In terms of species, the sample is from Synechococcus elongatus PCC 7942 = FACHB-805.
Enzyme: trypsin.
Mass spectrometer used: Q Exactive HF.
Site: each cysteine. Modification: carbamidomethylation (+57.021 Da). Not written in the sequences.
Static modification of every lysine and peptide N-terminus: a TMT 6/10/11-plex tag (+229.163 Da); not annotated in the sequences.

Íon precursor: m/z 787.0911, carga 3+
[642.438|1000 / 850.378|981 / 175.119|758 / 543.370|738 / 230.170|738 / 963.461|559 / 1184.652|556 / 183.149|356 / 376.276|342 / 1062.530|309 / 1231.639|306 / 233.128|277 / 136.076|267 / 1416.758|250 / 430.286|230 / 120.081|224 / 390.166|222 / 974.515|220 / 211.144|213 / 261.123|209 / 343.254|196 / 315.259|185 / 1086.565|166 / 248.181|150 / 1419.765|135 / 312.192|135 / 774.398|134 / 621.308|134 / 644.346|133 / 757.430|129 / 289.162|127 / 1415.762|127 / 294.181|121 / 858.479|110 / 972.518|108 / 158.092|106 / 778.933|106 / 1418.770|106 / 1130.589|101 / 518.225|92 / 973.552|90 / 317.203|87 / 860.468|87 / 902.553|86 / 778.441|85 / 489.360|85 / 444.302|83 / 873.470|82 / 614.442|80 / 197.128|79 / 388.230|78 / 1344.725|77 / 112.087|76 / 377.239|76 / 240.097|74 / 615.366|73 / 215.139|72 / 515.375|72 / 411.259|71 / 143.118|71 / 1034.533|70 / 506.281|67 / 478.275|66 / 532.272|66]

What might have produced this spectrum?
#1 FEDNDLVIPITVIEEIDR: very strong

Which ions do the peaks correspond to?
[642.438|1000 ? / 850.378|981 b5 / 175.119|758 y1 / 543.370|738 ? / 230.170|738 whole tag / 963.461|559 b6 / 1184.652|556 y10 / 183.149|356 ? / 376.276|342 ? / 1062.530|309 b7 / 1231.639|306 ? / 233.128|277 ? / 136.076|267 ? / 1416.758|250 ? / 430.286|230 ? / 120.081|224 immonium F / 390.166|222 ? / 974.515|220 y8 / 211.144|213 ? / 261.123|209 ? / 343.254|196 ? / 315.259|185 ? / 1086.565|166 ? / 248.181|150 ? / 1419.765|135 ? / 312.192|135 int PIT / 774.398|134 y6 / 621.308|134 b3 / 644.346|133 ? / 757.430|129 ? / 289.162|127 ? / 1415.762|127 ? / 294.181|121 int PIT-H2O / 858.479|110 ? / 972.518|108 ? / 158.092|106 y1-NH3 / 778.933|106 ? / 1418.770|106 ? / 1130.589|101 ? / 518.225|92 ? / 973.552|90 ? / 317.203|87 ? / 860.468|87 ? / 902.553|86 ? / 778.441|85 ? / 489.360|85 ? / 444.302|83 ? / 873.470|82 y7 / 614.442|80 ? / 197.128|79 ? / 388.230|78 ? / 1344.725|77 ? / 112.087|76 immonium R-NH3 / 377.239|76 b1 / 240.097|74 ? / 615.366|73 ? / 215.139|72 ? / 515.375|72 ? / 411.259|71 int PITV / 143.118|71 ? / 1034.533|70 a7 / 506.281|67 b2 / 478.275|66 ? / 532.272|66 y4]
Another precursor seems to contribute: ITGNASSIVANAAR (2+), giving 444.302 (b2) | 615.366 (b4) | 860.468 (b7) | 973.552 (b8) | 1130.589 (y12) | 1231.639 (y13)